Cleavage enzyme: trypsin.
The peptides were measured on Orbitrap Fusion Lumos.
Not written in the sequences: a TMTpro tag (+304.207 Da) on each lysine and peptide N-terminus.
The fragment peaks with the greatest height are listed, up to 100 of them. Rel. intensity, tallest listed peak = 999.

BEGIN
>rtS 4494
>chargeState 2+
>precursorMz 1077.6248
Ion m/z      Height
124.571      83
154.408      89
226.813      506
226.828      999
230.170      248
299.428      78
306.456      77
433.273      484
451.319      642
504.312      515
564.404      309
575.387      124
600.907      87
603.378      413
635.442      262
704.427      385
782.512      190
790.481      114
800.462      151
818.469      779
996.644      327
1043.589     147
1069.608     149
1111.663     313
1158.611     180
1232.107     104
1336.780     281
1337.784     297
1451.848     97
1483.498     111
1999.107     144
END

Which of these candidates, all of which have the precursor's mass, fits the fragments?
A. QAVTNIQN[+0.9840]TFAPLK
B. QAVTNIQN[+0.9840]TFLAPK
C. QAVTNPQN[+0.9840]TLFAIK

Answer: C
b and y ions matched: 8 for A, 7 for B and 14 for C.

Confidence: 0.99
Peak identities:
- 433.273: b1
- 451.319: y1
- 504.312: b2
- 564.404: y2
- 575.387: a3
- 603.378: b3
- 635.442: y3
- 704.427: b4
- 782.512: y4
- 800.462: b5-H2O
- 818.469: b5
- 996.644: y6
- 1043.589: b7
- 1111.663: y7
- 1158.611: b8
- 1336.780: y9
- 1337.784: y9+i